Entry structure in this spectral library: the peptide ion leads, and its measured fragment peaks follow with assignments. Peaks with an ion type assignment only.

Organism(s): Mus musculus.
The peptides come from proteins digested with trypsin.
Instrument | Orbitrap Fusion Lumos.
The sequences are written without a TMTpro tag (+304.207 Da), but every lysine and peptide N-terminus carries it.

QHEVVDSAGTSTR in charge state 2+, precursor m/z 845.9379
110.071 <499> "immonium H"
158.092 <530> "y1-NH3"
175.118 <1294> "y1"
259.139 <493> "y2-NH3"
267.108 <662> "int. HE"
305.213 <1119> "whole tag"
346.171 <442> "y3-NH3"
405.276 <1353> "a1"
433.272 <4502> "b1"
521.267 <571> "y5"
542.336 <1080> "a2"
570.330 <1193> "b2"
592.303 <435> "y6"
661.324 <572> "y7-H2O"
679.334 <10000> "y7"
699.372 <2881> "b3"
770.446 <383> "a4"
794.361 <784> "y8"
798.441 <1353> "b4"
893.428 <744> "y9"
897.511 <437> "b5"
992.497 <1123> "y10"
1012.533 <1329> "b6"
1121.538 <760> "y11"
1241.581 <427> "y12-NH3"
1258.595 <916> "y12"
Assignment confidence: confident, 99%